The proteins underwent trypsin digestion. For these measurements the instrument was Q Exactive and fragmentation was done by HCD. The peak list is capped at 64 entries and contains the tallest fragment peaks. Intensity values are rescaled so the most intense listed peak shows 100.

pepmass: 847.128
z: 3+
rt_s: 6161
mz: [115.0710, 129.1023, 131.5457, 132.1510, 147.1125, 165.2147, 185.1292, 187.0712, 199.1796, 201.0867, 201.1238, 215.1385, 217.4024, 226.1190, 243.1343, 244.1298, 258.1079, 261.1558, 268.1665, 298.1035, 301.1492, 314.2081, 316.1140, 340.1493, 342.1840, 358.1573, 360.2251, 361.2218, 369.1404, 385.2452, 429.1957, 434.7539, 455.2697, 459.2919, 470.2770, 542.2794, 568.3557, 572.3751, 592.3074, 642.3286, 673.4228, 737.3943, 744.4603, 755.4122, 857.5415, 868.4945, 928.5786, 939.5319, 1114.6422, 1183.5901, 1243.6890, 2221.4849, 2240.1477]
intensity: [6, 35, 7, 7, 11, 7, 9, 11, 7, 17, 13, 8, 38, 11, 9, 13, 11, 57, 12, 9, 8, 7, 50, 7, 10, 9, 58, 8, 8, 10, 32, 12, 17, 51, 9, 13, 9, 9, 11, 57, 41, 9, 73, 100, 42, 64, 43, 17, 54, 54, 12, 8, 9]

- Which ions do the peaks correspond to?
  y1 +K at 147.1125, y2 +N at 261.1558, y3 +V at 360.2251, y4 +V at 459.2919, y5 +I at 572.3751, y6 +T at 673.4228, y7 +A at 744.4603, y8 +L at 857.5415, y9 +A at 928.5786, y11 +GE at 1114.6422, y12 +E at 1243.6890, b3 +N[+0.9840]GK at 301.1492, b6 +PML at 642.3286, b7 +I at 755.4122, b8 +I at 868.4945, b8 2+ at 434.7539, b9 +A at 939.5319, b11 +ED at 1183.5901, b11 2+ at 592.3074, y1-H2O at 129.1023, y2-NH3 at 244.1298, b7-H2O at 737.3943, int. IA at 185.1292, int. EG at 187.0712, int. AE at 201.0867, int. TI at 215.1385, int. LE at 243.1343, int. GEA at 258.1079, int. AED-H2O at 298.1035, int. TIV at 314.2081, int. AED at 316.1140, int. EDL-H2O at 340.1493, int. PML at 342.1840, int. EDL at 358.1573, int. ATIV at 385.2452, int. IAED at 429.1957, int. PMLI at 455.2697, int. KPML at 470.2770, int. PMLII at 568.3557

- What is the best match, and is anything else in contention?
  * N[+0.9840]GKPMLIIAEDLEGEALATIVVNK (almost certain, 98%)

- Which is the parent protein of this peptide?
  Chaperonin GroEL (groEL, A0A2R4VY94), residues 242 to 265.

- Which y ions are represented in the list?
  y1, y2, y3, y4, y5, y6, y7, y8, y9, y11 and y12.

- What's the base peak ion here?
  m/z 755.4122 is labelled b7, which refers to the first 7 residues (NGKPMLI), charge 1+.

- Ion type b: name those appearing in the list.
  b3, b6, b7, b8, b9 and b11.